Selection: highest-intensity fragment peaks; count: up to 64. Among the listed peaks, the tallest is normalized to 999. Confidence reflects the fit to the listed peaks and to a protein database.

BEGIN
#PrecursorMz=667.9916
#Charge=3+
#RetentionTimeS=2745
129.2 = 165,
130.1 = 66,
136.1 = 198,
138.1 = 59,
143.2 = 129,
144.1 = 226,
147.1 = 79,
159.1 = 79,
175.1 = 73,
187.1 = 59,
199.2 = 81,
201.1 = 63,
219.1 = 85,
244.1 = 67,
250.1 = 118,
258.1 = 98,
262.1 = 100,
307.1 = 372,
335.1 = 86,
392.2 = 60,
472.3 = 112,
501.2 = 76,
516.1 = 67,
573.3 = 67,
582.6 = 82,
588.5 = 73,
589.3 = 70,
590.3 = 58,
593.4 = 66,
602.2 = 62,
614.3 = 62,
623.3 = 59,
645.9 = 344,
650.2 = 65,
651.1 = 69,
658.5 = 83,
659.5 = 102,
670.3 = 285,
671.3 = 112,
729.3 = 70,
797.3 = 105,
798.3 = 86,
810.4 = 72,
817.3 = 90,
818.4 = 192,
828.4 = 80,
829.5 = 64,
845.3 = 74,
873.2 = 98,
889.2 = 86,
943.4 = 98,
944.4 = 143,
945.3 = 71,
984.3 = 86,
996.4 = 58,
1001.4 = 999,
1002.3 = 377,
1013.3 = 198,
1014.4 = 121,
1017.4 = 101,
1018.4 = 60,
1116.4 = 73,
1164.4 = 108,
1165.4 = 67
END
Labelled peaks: y1 +R (175.1) | y5 (573.3) | y6 +P (670.3) | y8 +GT (828.4) | y9 +D (943.4) | b2 +GE (187.1) | b5 +KAD (501.2) | b6 +L (614.3) | b7 +D (729.3) | b8 +C(cam) (889.2) | y8-18 (810.4) | y10-18 (996.4) | a2 (159.1) | y4 or y9(2+) (472.3) | y6 M+1 (671.3)
Putative IDs:
1. GEKADLDC(cam)VADGTPTPTVR	99%
Chemical formula: C82H136N24O32S
Calculated mass: 2000.9473 Da
Precursor mass error: +2.8 ppm
Cleavages seen: 10 of 18
Protein match: Uncharacterized protein (A0A913Y2I3)
Position in protein: 312-330
Species: Exaiptasia diaphana
Observed mass: 2000.953 Da

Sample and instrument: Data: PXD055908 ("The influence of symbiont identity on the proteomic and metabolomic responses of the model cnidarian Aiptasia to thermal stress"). The sample comes from Exaiptasia diaphana. Experimental condition: material: host tissue fraction (symbionts removed). Proteins were cut into peptides with trypsin. Fragment spectra were generated by HCD and measured on Orbitrap Fusion Lumos. Fragment m/z values are accurate only to about 0.5.